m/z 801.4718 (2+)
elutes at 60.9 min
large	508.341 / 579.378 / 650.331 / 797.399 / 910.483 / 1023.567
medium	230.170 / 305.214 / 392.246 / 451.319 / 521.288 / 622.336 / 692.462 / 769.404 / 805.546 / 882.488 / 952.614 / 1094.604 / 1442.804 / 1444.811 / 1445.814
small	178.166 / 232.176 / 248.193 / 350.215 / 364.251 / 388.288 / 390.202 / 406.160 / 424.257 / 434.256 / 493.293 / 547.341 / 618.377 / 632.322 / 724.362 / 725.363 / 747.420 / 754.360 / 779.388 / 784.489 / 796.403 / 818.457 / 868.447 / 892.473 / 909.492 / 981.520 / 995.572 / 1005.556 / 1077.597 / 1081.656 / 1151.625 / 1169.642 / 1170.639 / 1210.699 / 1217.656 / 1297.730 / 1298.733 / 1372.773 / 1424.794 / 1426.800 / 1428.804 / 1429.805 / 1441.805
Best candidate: (+304.21)-SEEFLIAGK(+304.21)
Posterior probability: 99%
Modified residues: a TMTpro tag on the N-terminus and a TMTpro tag on K9; Calculated mass: 1600.9322 Da; Mass error: -1.9 ppm; Explained intensity: 77%; Bonds covered: 8 of 8; Observed mass: 1600.929 Da; Order not shown by the fragments: none
What each peak is: b5 = 910.483 | b4 = 797.399 | b3 = 650.331 | b6 = 1023.567 | y3 = 579.378 | y2 = 508.341 | a4 = 769.404 | y4 = 692.462 | b7 = 1094.604 | a5 = 882.488 | b2 = 521.288 | y1 = 451.319 | a3 = 622.336 | y5 = 805.546 | cleaved tag = 305.214 | b1 = 392.246 | y6 = 952.614 | a2 = 493.293 | a6 = 995.572 | b8 = 1151.625 | y7 = 1081.656 | b5-H2O = 892.473 | internal-EEF = 406.160 | b4-H2O = 779.388 | a1 = 364.251 | y8 = 1210.699 | b6-H2O = 1005.556 | b3-H2O = 632.322 | internal-EFL = 390.202

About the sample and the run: Biological source: Homo sapiens. Conditioned medium (secretome) of IMR-90 fibroblasts; trypsin digestion, TMT labelling, pooling and fractionation; LC-MS/MS on an Orbitrap Fusion Lumos. Recorded for this sample: strain: IMR-90; material: lung fibroblast culture supernatant (secretome); method: TMT multiplexed, Orbitrap Fusion Lumos; extract: tryptic peptides. The proteins had been digested by trypsin.